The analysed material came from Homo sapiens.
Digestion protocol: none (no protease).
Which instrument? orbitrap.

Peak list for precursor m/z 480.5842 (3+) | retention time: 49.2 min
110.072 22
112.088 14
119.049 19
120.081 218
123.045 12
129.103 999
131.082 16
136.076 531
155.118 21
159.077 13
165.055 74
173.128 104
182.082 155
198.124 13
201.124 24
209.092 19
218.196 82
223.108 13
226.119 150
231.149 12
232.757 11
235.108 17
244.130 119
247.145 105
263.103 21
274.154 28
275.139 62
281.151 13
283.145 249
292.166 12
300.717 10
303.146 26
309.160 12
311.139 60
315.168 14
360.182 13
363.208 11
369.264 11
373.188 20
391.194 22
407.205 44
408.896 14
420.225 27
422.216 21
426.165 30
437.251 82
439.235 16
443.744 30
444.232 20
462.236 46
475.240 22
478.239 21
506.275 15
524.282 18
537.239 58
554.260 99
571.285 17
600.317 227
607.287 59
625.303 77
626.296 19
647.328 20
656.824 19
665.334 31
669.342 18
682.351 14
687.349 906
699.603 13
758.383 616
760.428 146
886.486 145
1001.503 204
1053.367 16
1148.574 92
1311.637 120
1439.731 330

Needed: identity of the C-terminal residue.
Y, that is, tyrosine.

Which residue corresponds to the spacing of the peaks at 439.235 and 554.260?
The step is 115.025; aspartate (D) has residue mass 115.027 and matches it.

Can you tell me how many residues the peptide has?
A total of 11 residues.

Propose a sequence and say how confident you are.
KYFDKASYRVY [99%]

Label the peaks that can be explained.
112.09 (Imm-R-NH3), 120.08 (Imm-F), 131.08 (internal AS-CO), 136.08 (Imm-Y), 159.08 (internal AS), 182.08 (y1), 235.11 (internal FD-CO), 244.13 (internal DK), 263.10 (internal FD), 274.15 (b2-H2O), 275.14 (b2-NH3), 281.15 (y2), 283.15 (internal YF-CO), 292.17 (b2), 311.14 (internal YF), 315.17 (internal DKA), 407.21 (internal SYR), 420.23 (y3-NH3), 426.17 (internal YFD), 437.25 (y3), 439.24 (b3), 443.74 (y7^2), 462.24 (internal FDKA), 478.24 (internal ASYR), 506.28 (internal SYRV), 537.24 (b4-NH3), 554.26 (b4), 600.32 (y4), 665.33 (b5-NH3), 669.34 (y5-H2O), 682.35 (b5), 687.35 (y5), 758.38 (y6), 886.49 (y7), 1001.50 (y8), 1148.57 (y9), 1311.64 (y10), 1439.73 (precursor)

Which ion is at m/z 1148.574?
m/z 1148.574 is labelled y9, which refers to the last 9 residues (FDKASYRVY), charge 1+.

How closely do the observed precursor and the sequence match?
The deviation from the calculated m/z of 480.5821 is +4.3 ppm.

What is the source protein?
Transketolase (TKT, P29401), residues 140 to 150.